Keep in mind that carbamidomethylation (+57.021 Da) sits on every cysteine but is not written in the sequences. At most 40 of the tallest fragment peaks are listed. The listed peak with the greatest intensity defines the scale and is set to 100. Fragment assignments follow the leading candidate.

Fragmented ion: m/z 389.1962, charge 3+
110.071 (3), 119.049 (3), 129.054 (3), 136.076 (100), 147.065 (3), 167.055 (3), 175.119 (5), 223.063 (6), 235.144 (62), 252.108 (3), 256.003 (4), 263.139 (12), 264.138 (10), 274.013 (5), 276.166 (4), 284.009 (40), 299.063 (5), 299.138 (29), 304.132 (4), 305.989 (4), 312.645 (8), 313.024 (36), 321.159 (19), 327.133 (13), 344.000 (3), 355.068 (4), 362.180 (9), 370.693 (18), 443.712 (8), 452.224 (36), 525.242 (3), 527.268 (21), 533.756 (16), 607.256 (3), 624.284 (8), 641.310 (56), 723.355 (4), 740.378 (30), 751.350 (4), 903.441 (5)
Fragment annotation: 110.07 imm H; 136.08 imm Y; 175.12 y1; 235.14 a2; 252.11 int. NH; 263.14 b2; 264.14 y4^2; 276.17 y2; 299.14 int. YY-28; 312.65 y5-17^2; 321.16 y5^2; 327.13 int. YY; 362.18 y6-17^2; 370.69 y6^2; 443.71 y7-17^2; 452.22 y7^2; 525.24 y8-17^2; 527.27 y4; 533.76 y8^2; 624.28 y5-17; 641.31 y5; 723.36 y6-17; 740.38 y6; 903.44 y7
Best match: VYYVNHNTR (confidence 0.99)
Calculated monoisotopic mass: 1164.5676 Da | Error: -0.7 ppm | Matched intensity: 79% | Cleavages seen: 7 of 8 | Protein: NEDD4-like E3 ubiquitin-protein ligase WWP2 (WWP2, O00308) | Protein positions: 420-428 | Neutral mass: 1164.567 Da | Stretches of unproven order: H6-N7

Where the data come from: Organism: Homo sapiens. Proteins were cut into peptides with trypsin. The data were collected using HCD fragmentation.